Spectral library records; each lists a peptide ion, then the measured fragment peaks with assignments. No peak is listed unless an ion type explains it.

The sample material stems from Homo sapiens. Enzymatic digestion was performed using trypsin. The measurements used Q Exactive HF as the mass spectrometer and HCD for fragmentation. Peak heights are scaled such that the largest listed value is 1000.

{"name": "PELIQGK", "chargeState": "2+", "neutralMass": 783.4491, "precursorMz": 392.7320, "peak_list": [[147.113, 1000, "y1"], [129.102, 756, "y1-H2O"], [199.108, 731, "a2"], [227.102, 661, "b2"], [130.086, 541, "y1-NH3"], [687.404, 474, "y6"], [558.359, 458, "y5"], [332.192, 427, "y3"], [204.135, 337, "y2"], [315.165, 320, "y3-NH3"], [101.071, 278, "imm(Q)"], [340.187, 268, "b3"], [445.277, 244, "y4"], [314.181, 228, "y3-H2O"], [669.389, 81, "y6-H2O"]]}
Chance of being right: 99%

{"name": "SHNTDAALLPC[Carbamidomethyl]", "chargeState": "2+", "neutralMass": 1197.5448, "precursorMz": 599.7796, "peak_list": [[276.101, 1000, "y2"], [179.048, 199, "y1"], [810.372, 127, "b8"], [697.289, 111, "b7"], [923.458, 62, "b9"], [225.098, 37, "b2"], [626.252, 34, "b6"], [389.184, 32, "y3"], [216.098, 26, "int. NT"], [792.361, 26, "b8-H2O"], [679.276, 25, "b7-H2O"], [555.212, 24, "b5"], [339.138, 21, "b3"], [782.379, 21, "a8"], [110.071, 19, "imm(H)"], [793.354, 19, "b8-NH3"], [906.437, 18, "b9-NH3"], [185.128, 15, "int. AL"], [895.459, 15, "a9"], [905.448, 15, "b9-H2O"]]}
Chance of being right: 99%